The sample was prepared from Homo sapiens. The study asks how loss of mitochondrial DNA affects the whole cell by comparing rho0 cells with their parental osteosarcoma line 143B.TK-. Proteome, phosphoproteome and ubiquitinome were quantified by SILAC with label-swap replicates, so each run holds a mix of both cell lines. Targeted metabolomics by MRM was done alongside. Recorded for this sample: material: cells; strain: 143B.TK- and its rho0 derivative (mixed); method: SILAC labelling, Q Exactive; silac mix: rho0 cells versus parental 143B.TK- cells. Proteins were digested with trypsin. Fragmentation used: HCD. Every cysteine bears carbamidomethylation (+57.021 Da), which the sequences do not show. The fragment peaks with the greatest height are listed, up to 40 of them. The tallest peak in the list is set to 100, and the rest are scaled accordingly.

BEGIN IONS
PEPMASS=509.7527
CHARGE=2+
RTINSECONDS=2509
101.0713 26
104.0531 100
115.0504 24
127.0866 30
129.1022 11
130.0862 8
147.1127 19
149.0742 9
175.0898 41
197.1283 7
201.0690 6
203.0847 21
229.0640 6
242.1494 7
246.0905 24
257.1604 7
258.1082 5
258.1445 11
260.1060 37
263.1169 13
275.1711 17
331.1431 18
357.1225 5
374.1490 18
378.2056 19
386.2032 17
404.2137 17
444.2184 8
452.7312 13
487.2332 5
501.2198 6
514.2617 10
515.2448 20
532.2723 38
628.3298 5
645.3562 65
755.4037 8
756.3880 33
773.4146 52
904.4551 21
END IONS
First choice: [Carbamyl]-AMQIQEQK - near certain
Modified residues: carbamylation on the N-terminus; Molecular formula: C41H71N13O15S; Theoretical neutral mass: 1017.4913 Da; Precursor error: -0.5 ppm; Organism: Homo sapiens; Measured neutral mass: 1017.491 Da; Order taken from the database: none
Assigned peaks: 104.0531 [imm. M] | 645.3562 [y5] | 773.4146 [y6] | 532.2723 [y4] | 260.1060 [int MQ] | 756.3880 [y6-NH3] | 101.0713 [imm. Q] | 115.0504 [b1] | 246.0905 [b2] | 904.4551 [y7] | 515.2448 [y4-NH3] | 147.1127 [y1] | 378.2056 [y6-H2O++] | 374.1490 [b3] | 275.1711 [y2] | 386.2032 [y3-H2O] | 404.2137 [y3] | 452.7312 [y7++] | 129.1022 [y1-H2O] | 258.1445 [y2-NH3] | 514.2617 [y4-H2O] | 444.2184 [y7-NH3++] | 755.4037 [y6-H2O] | 130.0862 [y1-NH3] | 242.1494 [int QI] | 257.1604 [y2-H2O] | 258.1082 [int QE] | 357.1225 [b3-NH3] | 628.3298 [y5-NH3] | 487.2332 [b4]